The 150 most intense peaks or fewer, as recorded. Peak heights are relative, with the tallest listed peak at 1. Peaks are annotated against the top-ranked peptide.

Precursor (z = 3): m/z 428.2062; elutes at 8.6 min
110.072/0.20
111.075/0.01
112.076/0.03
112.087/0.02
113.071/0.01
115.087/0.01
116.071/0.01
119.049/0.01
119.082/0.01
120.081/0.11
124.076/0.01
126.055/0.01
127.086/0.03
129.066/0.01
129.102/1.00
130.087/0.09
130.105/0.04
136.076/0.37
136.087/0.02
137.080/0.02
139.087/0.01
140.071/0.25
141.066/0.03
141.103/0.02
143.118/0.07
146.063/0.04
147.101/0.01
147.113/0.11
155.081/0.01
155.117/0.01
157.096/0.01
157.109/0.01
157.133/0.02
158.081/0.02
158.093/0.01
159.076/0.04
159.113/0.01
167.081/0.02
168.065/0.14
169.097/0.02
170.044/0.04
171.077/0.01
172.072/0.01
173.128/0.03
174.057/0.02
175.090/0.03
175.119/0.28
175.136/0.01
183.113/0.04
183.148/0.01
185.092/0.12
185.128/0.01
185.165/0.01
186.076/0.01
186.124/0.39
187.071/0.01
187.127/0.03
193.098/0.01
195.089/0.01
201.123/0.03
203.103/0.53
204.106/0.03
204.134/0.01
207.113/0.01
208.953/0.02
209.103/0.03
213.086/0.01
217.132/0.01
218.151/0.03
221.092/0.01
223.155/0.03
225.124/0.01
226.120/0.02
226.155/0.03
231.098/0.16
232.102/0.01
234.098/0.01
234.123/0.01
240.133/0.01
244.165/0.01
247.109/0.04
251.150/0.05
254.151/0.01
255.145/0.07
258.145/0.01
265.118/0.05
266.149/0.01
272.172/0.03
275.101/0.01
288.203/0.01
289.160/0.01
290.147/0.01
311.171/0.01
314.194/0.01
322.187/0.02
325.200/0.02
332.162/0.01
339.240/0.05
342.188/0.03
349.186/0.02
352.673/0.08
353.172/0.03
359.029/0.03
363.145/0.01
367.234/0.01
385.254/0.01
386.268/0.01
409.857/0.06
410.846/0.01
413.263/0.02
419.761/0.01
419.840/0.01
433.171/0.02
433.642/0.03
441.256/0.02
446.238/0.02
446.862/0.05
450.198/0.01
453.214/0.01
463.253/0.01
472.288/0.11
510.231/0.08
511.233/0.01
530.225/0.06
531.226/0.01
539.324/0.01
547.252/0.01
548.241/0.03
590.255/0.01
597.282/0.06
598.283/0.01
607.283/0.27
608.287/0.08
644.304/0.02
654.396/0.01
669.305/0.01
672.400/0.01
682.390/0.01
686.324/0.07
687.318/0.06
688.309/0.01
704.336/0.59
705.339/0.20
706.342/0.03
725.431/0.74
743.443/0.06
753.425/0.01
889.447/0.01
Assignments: {"175.119": "y1 +R", "290.147": "y2 +D", "453.214": "y3 +Y", "510.231": "y4 +G", "607.283": "y5 +P", "704.336": "y6 +P", "352.673": "y6++", "889.447": "y8 +GK", "231.098": "b2 +TE", "157.109": "y1-H2O", "158.093": "y1-NH3", "247.109": "y4-NH3++", "590.255": "y5-NH3", "686.324": "y6-H2O", "213.086": "b2-H2O", "433.171": "b4-H2O", "203.103": "a2", "349.186": "int(YGK)", "446.238": "int(YGKP)", "530.225": "int(PPGYD)", "112.087": "imm. R-NH3", "136.076": "imm. Y", "137.080": "imm. Y isotope", "204.106": "a2 isotope", "232.102": "b2 isotope", "353.172": "y6++ isotope", "511.233": "y4 isotope", "531.226": "int(PPGYD) isotope", "608.287": "y5 isotope", "705.339": "y6 isotope", "706.342": "y6 2nd isotope"}
Assignment: TEYGKPPGYDR
Probability: 99%
Monoisotopic mass: 1281.5990 Da
Error: -1.7 ppm
Intensity explained: 37%
Bonds covered: 8 of 10
Order not fixed by the main ion series: T1-E2, G4-K5

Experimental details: Protease for the digest: trypsin. Instrument | Q Exactive.